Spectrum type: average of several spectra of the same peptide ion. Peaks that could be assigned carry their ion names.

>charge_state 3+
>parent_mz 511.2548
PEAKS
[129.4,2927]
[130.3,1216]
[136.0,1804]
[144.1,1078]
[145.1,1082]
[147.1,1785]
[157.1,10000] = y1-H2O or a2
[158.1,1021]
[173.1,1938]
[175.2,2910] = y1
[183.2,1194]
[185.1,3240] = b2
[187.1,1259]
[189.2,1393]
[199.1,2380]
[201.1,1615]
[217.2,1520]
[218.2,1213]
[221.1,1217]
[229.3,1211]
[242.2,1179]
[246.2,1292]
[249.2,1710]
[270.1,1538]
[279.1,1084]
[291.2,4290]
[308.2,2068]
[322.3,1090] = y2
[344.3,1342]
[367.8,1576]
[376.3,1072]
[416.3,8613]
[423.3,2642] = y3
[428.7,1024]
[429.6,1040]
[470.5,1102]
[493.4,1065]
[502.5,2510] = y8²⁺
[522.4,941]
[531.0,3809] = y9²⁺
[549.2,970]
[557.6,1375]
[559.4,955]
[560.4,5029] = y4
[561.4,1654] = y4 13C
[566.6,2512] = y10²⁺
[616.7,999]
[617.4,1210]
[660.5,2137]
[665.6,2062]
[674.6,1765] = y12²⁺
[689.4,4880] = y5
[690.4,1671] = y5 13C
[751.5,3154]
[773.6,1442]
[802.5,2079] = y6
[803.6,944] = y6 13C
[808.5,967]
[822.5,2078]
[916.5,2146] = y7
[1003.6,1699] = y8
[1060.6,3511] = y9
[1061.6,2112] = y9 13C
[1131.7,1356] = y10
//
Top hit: ALDTAGSNLEHTFR
Certainty: firm, 99%
Other candidates: none in contention
Elemental formula: C65H102N20O23; Theoretical neutral mass: 1530.7427 Da; Explained intensity: 44%; Bonds covered: 11 of 13; Residues whose order the peaks leave open: A1-L2, D3-T4

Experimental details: The sample originates from Zea mays. Precursor fragmentation: HCD. Fragment masses are of low resolution, good to about 0.5 m/z.